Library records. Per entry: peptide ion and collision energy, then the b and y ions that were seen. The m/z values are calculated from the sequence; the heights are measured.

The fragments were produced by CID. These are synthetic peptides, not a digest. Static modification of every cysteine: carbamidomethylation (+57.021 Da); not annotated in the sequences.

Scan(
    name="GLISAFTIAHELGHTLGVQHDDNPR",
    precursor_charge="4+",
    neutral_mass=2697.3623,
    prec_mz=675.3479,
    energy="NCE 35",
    mz_array=[753.327, 570.806, 608.963, 627.348, 723.348, 626.307, 724.388, 575.784, 501.242, 809.740, 520.262, 912.940, 655.859, 371.229, 463.560, 573.646, 386.215, 616.269, 695.041, 482.568, 284.197, 948.459, 733.383, 874.503, 377.167, 1140.605, 442.266, 589.334, 774.912, 563.276, 649.355, 881.386, 554.638, 519.242, 842.091, 690.382, 1005.001, 803.466, 294.467, 606.668, 272.172, 909.499, 1011.562, 441.197, 483.261, 859.965, 1042.058, 1129.059, 980.454, 516.944, 1264.636, 670.336, 1099.571, 1150.560, 1253.689, 1164.578, 346.497, 384.191, 1214.106, 251.124, 1262.633, 1251.608, 1661.901],
    intensity_array=[100, 13, 11, 9, 8, 7, 6, 6, 5, 5, 5, 5, 5, 4, 4, 4, 4, 4, 4, 3, 3, 3, 3, 3, 3, 3, 3, 3, 3, 3, 2, 2, 2, 2, 2, 2, 1, 1, 1, 1, 1, 1, 1, 1, 1, 1, 1, 1, 1, 1, 1, 1, 1, 1, 1, 1, 1, 1, 1, 1, 1, 1, 1],
    assignment=["y6", "b11(2+)", "y16(3+)", "b12(2+)", "y13(2+)", "y11(2+)", "b14(2+)", "y10(2+)", "y4", "b23(3+)", "y14(3+)", "y16(2+)", "b13(2+)", "b4", "y12(3+)", "b17(3+)", "y3", "y5", "b20(3+)", "y13(3+)", "b3", "y17(2+)", "b21(3+)", "b9", "y6(2+)", "b11", "b5", "b6", "b15(2+)", "y15(3+)", "b19(3+)", "y7", "b16(3+)", "y9(2+)", "b24(3+)", "b7", "y18(2+)", "b8", "y7(3+)", "b18(3+)", "y2", "b18(2+)", "b10", "y7(2+)", "b14(3+)", "b17(2+)", "b20(2+)", "y20(2+)", "y8", "b15(3+)", "y23(2+)", "y18(3+)", "b21(2+)", "y10", "b12", "y21(2+)", "y9(3+)", "y10(3+)", "b23(2+)", "y4(2+)", "b24(2+)", "y11", "b16"]
)

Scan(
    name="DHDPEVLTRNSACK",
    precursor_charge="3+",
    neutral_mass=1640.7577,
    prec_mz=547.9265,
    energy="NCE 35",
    mz_array=[637.830, 695.343, 253.093, 368.120, 368.182, 524.782, 748.333, 668.318, 594.215, 307.143, 949.488, 475.248, 693.284, 532.262, 836.404, 579.255, 589.283, 589.303, 454.211, 465.173, 465.213, 735.357, 378.181, 1048.557, 806.368, 189.594, 290.131, 763.873, 347.146, 233.090, 233.110, 907.416, 403.688, 297.611, 1177.560, 1177.599, 1335.629, 1063.517, 184.564, 154.075, 147.113],
    intensity_array=[100, 56, 19, 14, 14, 8, 5, 3, 2, 2, 2, 2, 2, 1, 1, 1, 1, 1, 1, 1, 1, 1, 1, 1, 1, 1, 1, 1, 1, 1, 1, 1, 1, 1, 1, 1, 1, 1, 1, 1, 1],
    assignment=["y11(2+)", "y12(2+)", "b2", "b3", "y6(2+)", "y9(2+)", "b13(2+)", "b12(2+)", "b5", "y2", "y8", "y8(2+)", "b6", "b9(2+)", "y7", "y5", "b10(2+)", "y10(2+)", "b8(2+)", "b4", "y4", "y6", "y3", "y9", "b7", "y3(2+)", "y5(2+)", "y13(2+)", "b6(2+)", "b4(2+)", "y4(2+)", "b8", "b7(2+)", "b5(2+)", "b10", "y10", "b12", "b9", "b3(2+)", "y2(2+)", "y1"]
)

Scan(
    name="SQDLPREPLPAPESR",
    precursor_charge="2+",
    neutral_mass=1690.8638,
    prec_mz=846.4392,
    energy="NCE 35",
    mz_array=[681.380, 866.473, 1430.727, 624.838, 826.405, 1204.632, 656.336, 1036.542, 262.151, 995.516, 738.894, 488.246, 576.312, 697.363, 331.125, 1517.759, 802.923, 559.283, 1133.595, 1301.685, 769.420, 444.209, 1248.670, 651.346, 923.458, 1151.617, 602.820, 385.214, 391.194, 541.262, 759.383, 462.233, 498.261, 1361.754, 567.301, 1476.781],
    intensity_array=[100, 20, 14, 13, 8, 8, 8, 7, 6, 5, 3, 3, 3, 3, 3, 1, 1, 1, 1, 1, 1, 1, 1, 1, 1, 1, 1, 1, 1, 1, 1, 1, 1, 1, 1, 1],
    assignment=["y12(2+)", "y8", "b13", "y11(2+)", "b7", "b11", "y6", "b9", "y2", "y9", "y13(2+)", "y4", "y10(2+)", "b6", "b3", "b14", "y14(2+)", "y5", "b10", "b12", "y7", "b4", "y11", "b12(2+)", "b8", "y10", "b11(2+)", "y7(2+)", "y3", "b5", "b14(2+)", "b8(2+)", "y9(2+)", "y12", "b10(2+)", "y13"]
)

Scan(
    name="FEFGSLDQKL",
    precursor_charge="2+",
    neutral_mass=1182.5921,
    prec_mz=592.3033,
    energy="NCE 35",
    mz_array=[907.488, 526.756, 277.118, 760.420, 796.351, 454.248, 503.282, 388.255, 924.410, 424.187, 681.324, 703.398, 260.197, 616.366, 1052.505, 518.769, 481.208, 568.240, 1036.531, 352.203],
    intensity_array=[100, 57, 50, 35, 25, 24, 17, 16, 16, 12, 11, 10, 10, 8, 7, 6, 6, 5, 3, 1],
    assignment=["y8", "b9(2+)", "b2", "y7", "b7", "y8(2+)", "y4", "y3", "b8", "b3", "b6", "y6", "y2", "y5", "b9", "y9(2+)", "b4", "b5", "y9", "y6(2+)"]
)

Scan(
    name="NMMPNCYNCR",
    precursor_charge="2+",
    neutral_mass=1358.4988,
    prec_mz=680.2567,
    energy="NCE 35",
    mz_array=[983.382, 557.715, 377.131, 492.195, 1114.423, 246.091, 623.235, 449.193, 612.256, 772.286, 748.258, 886.329, 588.227, 911.321, 1185.394, 443.668, 335.150, 474.184, 1025.364],
    intensity_array=[100, 44, 26, 20, 16, 9, 4, 3, 3, 3, 3, 2, 2, 1, 1, 1, 1, 1, 1],
    assignment=["y7", "y8(2+)", "b3", "y7(2+)", "y8", "b2", "y9(2+)", "y3", "y4", "y5", "b6", "y6", "b5", "b7", "b9", "y6(2+)", "y2", "b4", "b8"]
)

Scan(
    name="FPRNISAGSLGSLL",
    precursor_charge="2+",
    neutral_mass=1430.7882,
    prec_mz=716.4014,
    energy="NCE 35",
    mz_array=[628.357, 594.312, 594.341, 650.854, 1043.563, 786.426, 1187.617, 1187.674, 930.479, 1100.585, 646.377, 804.446, 843.447, 502.324, 550.796, 515.273, 245.128, 245.186, 522.285, 589.356, 389.239, 401.230, 1031.573, 917.530, 422.227, 465.743, 332.218, 1300.701, 1284.727, 715.389],
    intensity_array=[100, 95, 95, 83, 74, 58, 36, 36, 35, 25, 23, 22, 20, 17, 13, 13, 11, 11, 10, 9, 9, 6, 4, 3, 3, 2, 2, 2, 1, 1],
    assignment=["b5", "b12(2+)", "y12(2+)", "b13(2+)", "b10", "b7", "b12", "y12", "b9", "b11", "y7", "y9", "b8", "y5", "b11(2+)", "b4", "b2", "y2", "b10(2+)", "y6", "y4", "b3", "y11", "y10", "b8(2+)", "b9(2+)", "y3", "b13", "y13", "b6"]
)

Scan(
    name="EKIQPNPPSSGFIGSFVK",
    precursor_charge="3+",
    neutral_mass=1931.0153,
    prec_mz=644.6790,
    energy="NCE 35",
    mz_array=[611.827, 717.375, 710.383, 537.303, 499.287, 854.477, 650.387, 1125.594, 797.456, 698.367, 837.946, 941.509, 1028.541, 1222.647, 568.291, 480.282, 726.878, 563.301, 781.404, 404.222, 539.780, 399.231, 843.928, 325.697, 496.264, 371.229, 471.258, 452.748, 355.695, 668.848, 393.250, 770.394, 991.521, 1135.574, 258.145, 596.340, 807.436, 246.181, 427.742, 1282.643, 1078.553, 904.489, 514.774, 269.155, 1336.690, 250.147, 197.128, 186.118],
    intensity_array=[100, 83, 49, 37, 19, 13, 13, 10, 9, 9, 8, 8, 7, 6, 6, 5, 5, 4, 4, 4, 4, 4, 3, 3, 3, 3, 2, 2, 2, 2, 2, 2, 2, 2, 2, 1, 1, 1, 1, 1, 1, 1, 1, 1, 1, 1, 1, 1],
    assignment=["y12(2+)", "y14(2+)", "b6", "y5", "b4", "y8", "y6", "y11", "y7", "b13(2+)", "y16(2+)", "y9", "y10", "y12", "b11(2+)", "y4", "b14(2+)", "y11(2+)", "y15(2+)", "b7(2+)", "b10(2+)", "y7(2+)", "b16(2+)", "y6(2+)", "b9(2+)", "b3", "y9(2+)", "b8(2+)", "b6(2+)", "y13(2+)", "y3", "b15(2+)", "b9", "b11", "b2", "b5", "b7", "y2", "y8(2+)", "b12", "b10", "b8", "y10(2+)", "y5(2+)", "y13", "b4(2+)", "y3(2+)", "b3(2+)"]
)

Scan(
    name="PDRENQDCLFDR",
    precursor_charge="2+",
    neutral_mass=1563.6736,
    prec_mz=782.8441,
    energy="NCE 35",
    mz_array=[676.804, 710.329, 855.359, 1390.569, 1196.500, 1067.458, 825.356, 740.332, 1128.474, 550.298, 498.231, 369.188, 734.318, 695.788, 1275.542, 290.146, 953.415, 612.274, 437.214, 564.741, 477.211, 1015.390, 508.199, 534.232, 598.754, 428.183, 413.182],
    intensity_array=[100, 88, 80, 46, 9, 9, 9, 8, 6, 5, 5, 5, 4, 4, 4, 3, 3, 3, 3, 2, 2, 2, 2, 1, 1, 1, 1],
    assignment=["y10(2+)", "y5", "b7", "b11", "y9", "y8", "y6", "b6", "b9", "y4", "b4", "b3", "y11(2+)", "b11(2+)", "b10", "y2", "y7", "b5", "y3", "b9(2+)", "y7(2+)", "b8", "b8(2+)", "y8(2+)", "y9(2+)", "b7(2+)", "y6(2+)"]
)

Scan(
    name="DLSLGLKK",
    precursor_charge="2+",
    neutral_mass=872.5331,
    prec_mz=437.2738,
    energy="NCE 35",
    mz_array=[645.429, 379.760, 429.234, 445.313, 229.118, 558.397, 316.150, 323.218, 147.113, 599.340, 275.208, 486.256, 388.292, 727.435, 279.702, 758.513, 223.160],
    intensity_array=[100, 63, 38, 23, 22, 22, 11, 10, 6, 6, 4, 3, 2, 1, 1, 1, 1],
    assignment=["y6", "y7(2+)", "b4", "y4", "b2", "y5", "b3", "y6(2+)", "y1", "b6", "y2", "b5", "y3", "b7", "y5(2+)", "y7", "y4(2+)"]
)

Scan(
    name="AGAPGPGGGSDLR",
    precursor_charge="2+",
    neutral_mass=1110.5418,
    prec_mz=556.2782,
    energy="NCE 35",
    mz_array=[456.730, 547.283, 492.249, 758.379, 912.453, 379.693, 288.203, 354.177, 815.401, 824.353, 520.760, 604.305, 508.251, 490.262, 937.437, 661.326, 297.156, 451.230, 175.119, 200.103, 408.204, 403.230, 622.294, 709.326, 565.273, 302.656, 331.167, 983.490],
    intensity_array=[100, 11, 9, 5, 3, 3, 2, 2, 2, 1, 1, 1, 1, 1, 1, 1, 1, 1, 1, 1, 1, 1, 1, 1, 1, 1, 1, 1],
    assignment=["y10(2+)", "y5", "y11(2+)", "y8", "y10", "y8(2+)", "y2", "b5", "y9", "b11", "y12(2+)", "y6", "b7", "y4", "b12", "y7", "b4", "b6", "y1", "b3", "y9(2+)", "y3", "b9", "b10", "b8", "y6(2+)", "y7(2+)", "y11"]
)

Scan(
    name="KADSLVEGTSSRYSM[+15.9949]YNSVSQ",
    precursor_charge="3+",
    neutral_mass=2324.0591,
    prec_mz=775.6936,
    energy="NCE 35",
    mz_array=[1046.486, 1090.002, 743.393, 953.436, 996.952, 814.883, 896.415, 697.315, 697.849, 234.108, 988.495, 616.318, 741.365, 844.351, 1063.471, 258.145, 614.351, 534.252, 420.209, 931.383, 1098.989, 315.166, 515.282, 1005.957, 1094.446, 669.293, 962.441, 333.177, 856.365, 901.463, 402.198, 1075.527, 451.235, 372.200, 791.844, 800.415, 1250.547, 1337.579, 1424.611, 1231.628, 1394.691],
    intensity_array=[100, 34, 17, 13, 10, 8, 8, 6, 6, 5, 4, 4, 3, 3, 2, 2, 2, 2, 1, 1, 1, 1, 1, 1, 1, 1, 1, 1, 1, 1, 1, 1, 1, 1, 1, 1, 1, 1, 1, 1, 1],
    assignment=["b19(2+)", "b20(2+)", "b7", "b17(2+)", "b18(2+)", "b15(2+)", "b16(2+)", "y6", "b13(2+)", "y2", "b10", "b12(2+)", "b14(2+)", "y7", "y19(2+)", "b5(2+)", "b6", "y5", "y4", "y8", "y20(2+)", "b3", "b5", "y18(2+)", "y9", "y11(2+)", "y17(2+)", "y3", "y15(2+)", "b9", "b4", "b11", "b9(2+)", "b7(2+)", "y14(2+)", "b8", "y10", "y11", "y12", "b12", "b13"]
)

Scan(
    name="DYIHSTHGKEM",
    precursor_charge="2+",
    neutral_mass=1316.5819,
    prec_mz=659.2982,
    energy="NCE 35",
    mz_array=[601.276, 601.785, 584.773, 520.251, 520.253, 789.356, 926.415, 464.217, 1039.496, 1039.499, 529.241, 463.711, 279.098, 279.101, 854.379, 616.273, 702.324, 911.401, 717.320, 407.196, 392.182, 456.204, 427.693, 1168.538, 359.164, 395.182, 301.142, 1202.562],
    intensity_array=[100, 100, 90, 74, 74, 69, 65, 45, 44, 44, 35, 33, 28, 28, 22, 22, 20, 16, 9, 9, 6, 5, 4, 3, 3, 2, 1, 1],
    assignment=["y5", "y10(2+)", "b10(2+)", "b9(2+)", "y9(2+)", "y7", "y8", "y4", "b9", "y9", "b4", "y8(2+)", "b2", "y2", "b7", "b5", "y6", "b8", "b6", "y3", "b3", "b8(2+)", "b7(2+)", "b10", "b6(2+)", "y7(2+)", "y5(2+)", "y10"]
)